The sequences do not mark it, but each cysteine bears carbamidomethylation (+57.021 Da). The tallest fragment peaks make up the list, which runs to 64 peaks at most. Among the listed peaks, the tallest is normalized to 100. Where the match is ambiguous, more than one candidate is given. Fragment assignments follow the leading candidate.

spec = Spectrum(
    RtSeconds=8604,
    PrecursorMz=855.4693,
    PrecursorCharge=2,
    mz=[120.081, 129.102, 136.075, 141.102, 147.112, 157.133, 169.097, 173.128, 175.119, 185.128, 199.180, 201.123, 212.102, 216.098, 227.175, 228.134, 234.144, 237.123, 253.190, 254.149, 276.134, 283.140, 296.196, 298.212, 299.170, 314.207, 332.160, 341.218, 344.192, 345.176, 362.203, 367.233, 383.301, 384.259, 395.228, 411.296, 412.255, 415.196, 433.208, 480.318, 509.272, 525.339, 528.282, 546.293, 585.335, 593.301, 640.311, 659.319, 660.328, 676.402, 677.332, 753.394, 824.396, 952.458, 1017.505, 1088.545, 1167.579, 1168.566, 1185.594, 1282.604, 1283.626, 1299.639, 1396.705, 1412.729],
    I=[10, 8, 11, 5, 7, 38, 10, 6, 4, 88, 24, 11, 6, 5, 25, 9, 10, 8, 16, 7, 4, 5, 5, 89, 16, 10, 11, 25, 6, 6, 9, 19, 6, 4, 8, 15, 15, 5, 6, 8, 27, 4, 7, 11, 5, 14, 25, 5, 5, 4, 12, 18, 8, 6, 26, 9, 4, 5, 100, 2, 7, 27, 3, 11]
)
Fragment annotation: y10 at 1185.594; b3 at 298.212; b2 at 185.128; a2 at 157.133; y4 at 509.272; y11 at 1299.639; y8 at 1017.505; y5 at 640.311; internal II at 227.175; internal ILN at 341.218; internal II-28 at 199.180; y6 at 753.394; b4 at 411.296; y10^2+ at 593.301; internal PAYTLM at 677.332; internal PAY at 332.160; imm(Y) at 136.075; internal PAYTL at 546.293; y12 at 1412.729; imm(F) at 120.081; y2 at 234.144; internal PA at 169.097; internal LN at 228.134; y9 at 1088.545; y3 at 362.203; y1-18 at 129.102; y1 at 147.112; y3-18 at 344.192; internal PAYT at 433.208; a4 at 383.301; y3-17 at 345.176; internal NP at 212.102; internal NPA at 283.140; internal PA-28 at 141.102; y10-17 at 1168.566; internal QS at 216.098; y10-18 at 1167.579; internal FQ at 276.134; b7-17 at 676.402; b5 at 525.339; y11-17 at 1282.604
Likeliest peptide: AIILNPAYTLMFQSK 99%
PTMs: none; Chemical formula: C80H128N18O21S; Share of listed intensity explained: 80%; Backbone bonds with an ion: 12 of 14; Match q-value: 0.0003; Order taken from the database: A1-I2, Y8-T9

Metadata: Conditions of this sample: organism: microbial mat metagenome (Epsilon- and Gammaproteobacteria); material: filamentous microbial biofilm; setting: shallow-water marine gas vent, about 3 m depth; extract: total protein, Laemmli buffer and urea, in-gel trypsin digest; method: label-free nanoLC-MS/MS, C18, Q Exactive HF, data-dependent acquisition. Enzymatic digestion was performed using trypsin.